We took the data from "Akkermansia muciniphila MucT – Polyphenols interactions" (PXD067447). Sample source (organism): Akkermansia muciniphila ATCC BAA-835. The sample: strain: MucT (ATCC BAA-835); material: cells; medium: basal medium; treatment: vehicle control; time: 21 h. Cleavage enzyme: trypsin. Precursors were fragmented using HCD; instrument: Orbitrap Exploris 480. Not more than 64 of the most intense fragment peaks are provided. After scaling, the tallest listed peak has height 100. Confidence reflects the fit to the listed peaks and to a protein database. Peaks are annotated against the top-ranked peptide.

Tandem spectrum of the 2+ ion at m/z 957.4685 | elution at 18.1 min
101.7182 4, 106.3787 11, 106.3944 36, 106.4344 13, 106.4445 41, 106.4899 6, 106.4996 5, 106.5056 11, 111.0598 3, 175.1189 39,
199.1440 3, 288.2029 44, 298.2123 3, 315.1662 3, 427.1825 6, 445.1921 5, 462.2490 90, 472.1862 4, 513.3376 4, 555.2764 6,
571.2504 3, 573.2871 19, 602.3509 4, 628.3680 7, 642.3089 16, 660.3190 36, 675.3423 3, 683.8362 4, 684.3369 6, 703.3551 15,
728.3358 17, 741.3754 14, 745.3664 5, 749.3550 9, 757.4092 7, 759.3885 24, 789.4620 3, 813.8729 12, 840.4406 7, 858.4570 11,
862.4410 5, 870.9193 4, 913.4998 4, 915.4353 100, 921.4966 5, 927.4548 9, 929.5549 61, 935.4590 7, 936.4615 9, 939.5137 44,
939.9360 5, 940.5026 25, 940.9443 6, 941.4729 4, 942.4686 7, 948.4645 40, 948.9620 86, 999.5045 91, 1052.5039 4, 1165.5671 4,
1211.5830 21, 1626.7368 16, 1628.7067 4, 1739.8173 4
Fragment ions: y1 (175.12) | y2 (288.20) | y6 (749.36) | y7 (862.44) | y8 (999.50) | y10 (1211.58) | b3 (315.17) | b6 (703.36) | b8 (915.44) | b10 (1165.57) | b12 2+ (683.84) | b14 (1626.74) | b14 2+ (813.87) | b15 (1739.82) | y11-H2O 2+ (675.34) | prec-H2O 2+ (948.46) | prec-NH3 2+ (948.96) | b12 2+ iso1 (684.34)
Top candidate: VSQMTRPDHISNMEIR
Match confidence: near certain
Modifications: none | Calculated monoisotopic mass: 1912.9248 Da | Error: -1.2 ppm | Cleavages seen: 8 of 15 | From protein: ATPase AAA-2 domain protein (Amuc_0059, B2ULB6) | Organism: Akkermansia muciniphila | Measured neutral mass: 1912.922 Da